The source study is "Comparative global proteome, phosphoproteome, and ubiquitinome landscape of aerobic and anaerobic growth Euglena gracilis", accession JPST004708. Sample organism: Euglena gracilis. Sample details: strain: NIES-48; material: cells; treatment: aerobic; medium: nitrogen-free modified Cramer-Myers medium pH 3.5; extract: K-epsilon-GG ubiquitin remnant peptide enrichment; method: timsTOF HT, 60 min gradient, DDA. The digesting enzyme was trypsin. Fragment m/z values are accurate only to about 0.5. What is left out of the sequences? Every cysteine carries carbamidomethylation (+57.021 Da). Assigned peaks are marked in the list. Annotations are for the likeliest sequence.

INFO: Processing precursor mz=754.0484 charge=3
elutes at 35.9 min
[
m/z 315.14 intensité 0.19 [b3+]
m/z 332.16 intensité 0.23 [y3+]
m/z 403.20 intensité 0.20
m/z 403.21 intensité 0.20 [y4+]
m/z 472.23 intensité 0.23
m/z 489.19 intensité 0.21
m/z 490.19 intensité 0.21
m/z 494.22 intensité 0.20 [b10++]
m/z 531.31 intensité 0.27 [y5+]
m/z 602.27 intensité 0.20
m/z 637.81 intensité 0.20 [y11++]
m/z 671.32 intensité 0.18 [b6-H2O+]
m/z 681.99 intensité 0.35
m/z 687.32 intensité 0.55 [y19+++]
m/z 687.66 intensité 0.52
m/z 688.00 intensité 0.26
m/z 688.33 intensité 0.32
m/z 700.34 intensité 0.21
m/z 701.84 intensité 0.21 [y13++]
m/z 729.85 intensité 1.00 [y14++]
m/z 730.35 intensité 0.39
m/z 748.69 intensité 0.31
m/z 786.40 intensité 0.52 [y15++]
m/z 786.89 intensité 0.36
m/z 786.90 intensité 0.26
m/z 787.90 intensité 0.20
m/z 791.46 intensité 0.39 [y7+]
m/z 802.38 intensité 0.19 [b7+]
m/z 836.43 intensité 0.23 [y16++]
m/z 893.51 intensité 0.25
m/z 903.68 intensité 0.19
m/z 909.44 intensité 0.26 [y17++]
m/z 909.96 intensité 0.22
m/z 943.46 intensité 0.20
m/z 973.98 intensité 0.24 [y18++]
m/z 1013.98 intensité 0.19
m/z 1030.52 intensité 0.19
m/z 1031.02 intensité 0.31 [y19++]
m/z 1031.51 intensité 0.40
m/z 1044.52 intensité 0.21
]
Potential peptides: {"TVNQM(ox)VIGGAM(ox)AYTFLKAQGK": "high"}
Modifications: oxidation on M5 and oxidation on M11
Monoisotopic mass: 2259.1392 Da
Cleavages seen: 12 of 20
Source protein: Phosphoglycerate kinase (PGKS, Q66PT2)
Measured neutral mass: 2259.123 Da
Residues whose order the peaks leave open: T1-V2, G9-A10, M11-T14, F15-L16, Q19-K21